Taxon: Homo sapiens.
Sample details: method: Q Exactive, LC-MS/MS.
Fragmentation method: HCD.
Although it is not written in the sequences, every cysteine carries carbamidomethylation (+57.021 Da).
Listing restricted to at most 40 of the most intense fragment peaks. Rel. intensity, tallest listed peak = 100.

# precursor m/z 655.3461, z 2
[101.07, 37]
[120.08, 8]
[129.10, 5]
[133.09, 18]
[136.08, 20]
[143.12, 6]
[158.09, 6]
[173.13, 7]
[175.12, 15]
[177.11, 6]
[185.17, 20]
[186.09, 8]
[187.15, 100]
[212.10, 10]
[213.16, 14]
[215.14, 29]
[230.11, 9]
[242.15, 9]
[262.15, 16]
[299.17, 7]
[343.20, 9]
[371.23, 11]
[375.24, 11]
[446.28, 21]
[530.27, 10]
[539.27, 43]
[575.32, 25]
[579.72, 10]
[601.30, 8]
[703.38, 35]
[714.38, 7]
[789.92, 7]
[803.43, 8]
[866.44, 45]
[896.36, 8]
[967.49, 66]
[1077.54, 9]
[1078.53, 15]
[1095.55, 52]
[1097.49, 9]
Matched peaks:
- y1, 175.12
- y2, 262.15
- y3, 375.24
- y4, 446.28
- y5, 575.32
- y6, 703.38
- y7, 866.44
- y8, 967.49
- y9, 1095.55
- b2, 215.14
- b3, 343.20
- y1-NH3, 158.09
- y9-H2O, 1077.54
- y9-NH3, 1078.53
- y9-H2O(2+), 539.27
- a2, 187.15
- int QT-H2O, 212.10
- int QT, 230.11
- int LQ, 242.15
- Q immonium, 101.07
- Y immonium, 136.08
Best match: TLQTYQEALSR (confidence 99%)
Mods: none
Calculated mass: 1308.6674 Da
Error: +7.8 ppm
Intensity explained: 77%
Backbone bonds with an ion: 9 of 10
From protein: Small ribosomal subunit protein mS22 (MRPS22, P82650)
Stretches of unproven order: T1-L2